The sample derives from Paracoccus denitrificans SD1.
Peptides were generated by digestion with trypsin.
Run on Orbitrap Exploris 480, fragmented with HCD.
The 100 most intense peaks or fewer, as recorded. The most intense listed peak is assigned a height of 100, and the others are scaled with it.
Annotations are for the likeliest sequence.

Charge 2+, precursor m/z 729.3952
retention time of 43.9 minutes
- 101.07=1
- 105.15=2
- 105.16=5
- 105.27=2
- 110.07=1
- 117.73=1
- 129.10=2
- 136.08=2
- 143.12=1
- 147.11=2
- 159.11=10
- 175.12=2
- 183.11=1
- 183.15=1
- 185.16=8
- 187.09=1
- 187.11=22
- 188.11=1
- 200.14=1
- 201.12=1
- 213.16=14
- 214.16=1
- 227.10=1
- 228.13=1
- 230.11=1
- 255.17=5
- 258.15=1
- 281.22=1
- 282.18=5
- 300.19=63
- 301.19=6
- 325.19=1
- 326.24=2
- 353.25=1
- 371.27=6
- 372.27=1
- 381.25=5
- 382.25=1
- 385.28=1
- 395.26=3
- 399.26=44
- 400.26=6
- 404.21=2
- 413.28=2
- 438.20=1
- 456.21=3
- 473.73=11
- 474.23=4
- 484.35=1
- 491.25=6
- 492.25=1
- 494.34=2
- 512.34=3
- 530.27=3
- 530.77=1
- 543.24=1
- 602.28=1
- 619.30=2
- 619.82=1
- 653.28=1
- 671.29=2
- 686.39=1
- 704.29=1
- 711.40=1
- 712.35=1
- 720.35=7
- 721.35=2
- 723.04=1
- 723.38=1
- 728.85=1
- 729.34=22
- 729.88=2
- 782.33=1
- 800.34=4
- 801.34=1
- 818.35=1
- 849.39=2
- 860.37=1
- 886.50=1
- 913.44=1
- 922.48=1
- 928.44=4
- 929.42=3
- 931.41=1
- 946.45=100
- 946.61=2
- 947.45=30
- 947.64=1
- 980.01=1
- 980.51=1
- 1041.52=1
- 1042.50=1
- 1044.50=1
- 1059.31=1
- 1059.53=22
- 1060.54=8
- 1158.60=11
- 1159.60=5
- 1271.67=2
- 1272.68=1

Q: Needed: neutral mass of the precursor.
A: 1456.776 Da, obtained as 2 × (m/z − 1.00728).

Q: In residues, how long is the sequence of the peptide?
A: 13 amino acid residues.

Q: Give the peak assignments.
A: 147.11 y1+ +K | 404.21 y3+ +QE | 491.25 y4+ +S | 619.30 y5+ +Q | 720.35 y6+ +T | 849.39 y7+ +E | 946.45 y8+ +P | 473.73 y8++ | 1059.53 y9+ +I | 530.27 y9++ | 1158.60 y10+ +V | 187.11 b2+ +SV | 300.19 b3+ +I | 399.26 b4+ +V | 512.34 b5+ +I | 129.10 y1-H2O+ | 258.15 y2-H2O+ | 602.28 y5-NH3+ | 928.44 y8-H2O+ | 929.42 y8-NH3+ | 1041.52 y9-H2O+ | 1042.50 y9-NH3+ | 282.18 b3-H2O+ | 381.25 b4-H2O+ | 494.34 b5-H2O+ | 159.11 a2+ | 371.27 a4+ | 484.35 a5+ | 185.16 int VI-CO | 213.16 int VI | 227.10 int PE | 230.11 int TQ | 326.24 int IVI | 456.21 int PETQ | 543.24 int PETQS | 101.07 immonium Q | 188.11 b2+ M+1 | 214.16 int VI M+1 | 301.19 b3+ M+1 | 372.27 a4+ M+1 | 382.25 b4-H2O+ M+1 | 400.26 b4+ M+1 | 474.23 y8++ M+1 | 492.25 y4+ M+1 | 530.77 y9++ M+1 | 947.45 y8+ M+1 | 1060.54 y9+ M+1 | 1159.60 y10+ M+1

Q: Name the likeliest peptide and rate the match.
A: SVIVIPETQSQEK
P(correct): 99%

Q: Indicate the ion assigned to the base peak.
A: m/z 946.45 corresponds to y8+, i.e. the last 8 residues (PETQSQEK), charge 1+.

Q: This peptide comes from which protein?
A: Pyridoxal-5'-phosphate-dependent enzyme, beta subunit (Pden_3861, A1B8T3), residues 90 to 102.

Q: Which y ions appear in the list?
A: y1, y3, y4, y5, y6, y7, y8, y9 and y10.